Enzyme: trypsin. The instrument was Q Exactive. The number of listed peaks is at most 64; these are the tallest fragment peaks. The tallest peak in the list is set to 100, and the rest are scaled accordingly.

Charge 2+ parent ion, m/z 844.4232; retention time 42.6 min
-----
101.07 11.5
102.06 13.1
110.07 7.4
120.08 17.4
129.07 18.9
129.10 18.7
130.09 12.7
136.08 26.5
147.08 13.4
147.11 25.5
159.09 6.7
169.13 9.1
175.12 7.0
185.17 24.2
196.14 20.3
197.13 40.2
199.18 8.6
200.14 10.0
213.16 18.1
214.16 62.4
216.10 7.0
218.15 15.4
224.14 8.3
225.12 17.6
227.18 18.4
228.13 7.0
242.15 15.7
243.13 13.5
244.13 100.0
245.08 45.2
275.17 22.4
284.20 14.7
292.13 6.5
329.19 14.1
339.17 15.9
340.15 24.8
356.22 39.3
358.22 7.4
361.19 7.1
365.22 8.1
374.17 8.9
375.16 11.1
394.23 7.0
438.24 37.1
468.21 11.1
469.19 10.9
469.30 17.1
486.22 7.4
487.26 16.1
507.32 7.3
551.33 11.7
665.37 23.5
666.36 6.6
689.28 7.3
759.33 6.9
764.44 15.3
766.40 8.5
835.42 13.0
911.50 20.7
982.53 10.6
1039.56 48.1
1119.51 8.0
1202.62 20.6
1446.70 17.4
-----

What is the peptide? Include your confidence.
  QIDEYGAFVNIYGAK | secure

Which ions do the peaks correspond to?
y1 = 147.11, y2 = 218.15, y3 = 275.17, y4 = 438.24, y5 = 551.33, y6 = 665.37, y7 = 764.44, y8 = 911.50, y9 = 982.53, y10 = 1039.56, y11 = 1202.62, y13 = 1446.70, b2 = 242.15, b4 = 486.22, y1-H2O = 129.10, y1-NH3 = 130.09, y2-H2O = 200.14, b2-H2O = 224.14, b2-NH3 = 225.12, b3-H2O = 339.17, b3-NH3 = 340.15, b4-H2O = 468.21, b4-NH3 = 469.19, b6-NH3 = 689.28, b7-H2O = 759.33, b10-H2O = 1119.51, a1 = 101.07, a2 = 214.16, precursor-H2O(2+) = 835.42, internal-GA = 129.07, internal-NI = 228.13, internal-DE = 245.08, internal-YGA = 292.13, internal-FVN = 361.19, imm. E = 102.06, imm. F = 120.08, imm. Y = 136.08

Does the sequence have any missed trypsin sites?
None were missed.

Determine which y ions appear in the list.
y1, y2, y3, y4, y5, y6, y7, y8, y9, y10, y11 and y13.

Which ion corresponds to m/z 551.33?
m/z 551.33 is identified as y5, representing the last 5 residues (IYGAK), charge 1+.

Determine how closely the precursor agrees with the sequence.
From the calculated m/z, 844.4199, an error of +3.9 ppm follows.